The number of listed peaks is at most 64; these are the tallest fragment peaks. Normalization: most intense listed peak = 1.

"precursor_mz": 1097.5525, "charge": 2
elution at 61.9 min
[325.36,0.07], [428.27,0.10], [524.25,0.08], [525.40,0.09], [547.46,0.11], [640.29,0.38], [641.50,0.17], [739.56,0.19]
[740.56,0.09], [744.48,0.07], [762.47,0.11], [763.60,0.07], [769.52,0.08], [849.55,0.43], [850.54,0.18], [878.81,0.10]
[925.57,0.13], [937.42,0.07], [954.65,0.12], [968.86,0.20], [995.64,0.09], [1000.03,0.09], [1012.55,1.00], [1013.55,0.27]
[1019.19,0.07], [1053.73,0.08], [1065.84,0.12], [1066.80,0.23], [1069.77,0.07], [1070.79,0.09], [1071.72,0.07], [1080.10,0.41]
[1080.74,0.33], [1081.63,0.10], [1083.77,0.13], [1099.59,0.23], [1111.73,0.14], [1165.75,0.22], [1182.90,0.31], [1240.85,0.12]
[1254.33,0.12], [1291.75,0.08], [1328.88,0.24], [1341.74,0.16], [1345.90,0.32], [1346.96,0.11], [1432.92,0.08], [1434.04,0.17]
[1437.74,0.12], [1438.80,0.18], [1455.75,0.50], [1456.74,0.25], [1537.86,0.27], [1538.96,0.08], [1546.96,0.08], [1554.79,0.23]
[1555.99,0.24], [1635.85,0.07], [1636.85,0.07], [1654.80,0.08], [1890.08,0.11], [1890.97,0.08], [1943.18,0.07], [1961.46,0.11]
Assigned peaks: 428.27 [b4] | 524.25 [b5-NH3] | 547.46 [y6] | 640.29 [b6] | 739.56 [b7] | 740.56 [b7 13C] | 744.48 [y8-H2O] | 762.47 [y8] | 763.60 [y8 13C] | 849.55 [y9] | 850.54 [y9 13C] | 954.65 [b9] | 995.64 [y10-NH3] | 1012.55 [y10] | 1013.55 [y10 13C] | 1083.77 [b10] | 1111.73 [y11] | 1165.75 [b11-NH3] | 1182.90 [b11] | 1240.85 [y12] | 1328.88 [b12-NH3] | 1341.74 [y13] | 1345.90 [b12] | 1346.96 [b12 13C] | 1432.92 [b13] | 1437.74 [y14-H2O] | 1438.80 [y14-NH3] | 1455.75 [y14] | 1456.74 [y14 13C] | 1537.86 [y15-NH3] | 1538.96 [y15-NH3 13C] | 1546.96 [b14] | 1554.79 [y15] | 1555.99 [y15 13C] | 1635.85 [y16-H2O] | 1890.08 [b18] | 1890.97 [b18 13C] | 1943.18 [b19-H2O]
Putative IDs: {"DVNVLVVNTEVYSNTGGQASK": "99%"}
Precursor error: -0.4 ppm | Cleavages seen: 12 of 20 | Protein's organism: Butyrivibrio fibrisolvens

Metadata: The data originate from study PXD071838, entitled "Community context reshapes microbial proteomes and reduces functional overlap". Seven gut bacterial species were grown in YCFA medium with wheat straw fiber or fructose as single cultures, pairwise cultures and four-member consortia to test how community partners reshape each species' proteome. Cell pellets and culture supernatants were profiled by GeLC-MS/MS or fractionated shotgun proteomics. Enzyme: trypsin. The spectra were recorded with CID fragmentation. Fragment m/z values are accurate only to about 0.5.